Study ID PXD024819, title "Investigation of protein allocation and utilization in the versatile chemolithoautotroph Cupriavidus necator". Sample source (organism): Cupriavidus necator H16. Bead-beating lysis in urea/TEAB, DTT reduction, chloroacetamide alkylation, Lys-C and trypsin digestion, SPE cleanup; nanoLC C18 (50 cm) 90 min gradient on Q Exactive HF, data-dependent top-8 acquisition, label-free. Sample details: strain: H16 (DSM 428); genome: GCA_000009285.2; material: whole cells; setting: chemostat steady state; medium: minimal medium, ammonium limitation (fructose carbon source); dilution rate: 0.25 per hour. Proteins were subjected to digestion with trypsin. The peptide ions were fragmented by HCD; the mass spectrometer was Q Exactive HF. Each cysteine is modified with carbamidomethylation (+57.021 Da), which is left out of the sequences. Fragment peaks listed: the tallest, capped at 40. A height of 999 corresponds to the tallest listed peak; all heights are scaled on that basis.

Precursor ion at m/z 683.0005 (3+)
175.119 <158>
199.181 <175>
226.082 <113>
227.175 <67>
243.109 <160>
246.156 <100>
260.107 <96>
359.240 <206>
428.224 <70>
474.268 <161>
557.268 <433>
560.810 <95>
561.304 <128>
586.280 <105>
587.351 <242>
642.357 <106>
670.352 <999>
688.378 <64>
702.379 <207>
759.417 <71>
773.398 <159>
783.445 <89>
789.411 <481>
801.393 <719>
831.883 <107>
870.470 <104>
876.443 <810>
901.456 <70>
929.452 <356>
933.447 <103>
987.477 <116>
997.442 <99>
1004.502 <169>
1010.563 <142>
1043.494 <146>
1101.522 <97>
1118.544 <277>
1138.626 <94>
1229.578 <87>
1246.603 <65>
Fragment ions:
175.12 y1
243.11 int. QN
246.16 y2
260.11 int. MQ
359.24 y3
428.22 b4
474.27 y4
557.27 b5
586.28 b10^2
587.35 y5
642.36 a6
670.35 b6
702.38 y6
773.40 a7
789.41 y7
801.39 b7
876.44 y8
901.46 a8
929.45 b8
987.48 y9-NH3
1004.50 y9
1043.49 b9
1101.52 y10-NH3
1118.54 y10
1229.58 y11-NH3
1246.60 y11
Suggested sequence: RAAEELMQNQSSDLDLAR (almost certain)
Modifications: none
Formula: C82H139N27O32S
Monoisotopic mass: 2045.9800 Da
Precursor mass error: -0.2 ppm
Bonds covered: 14 of 17
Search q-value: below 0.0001
Protein: ATP synthase epsilon chain (atpC, Q0K5M8)
Organism: Cupriavidus necator
Order taken from the database: R1-E4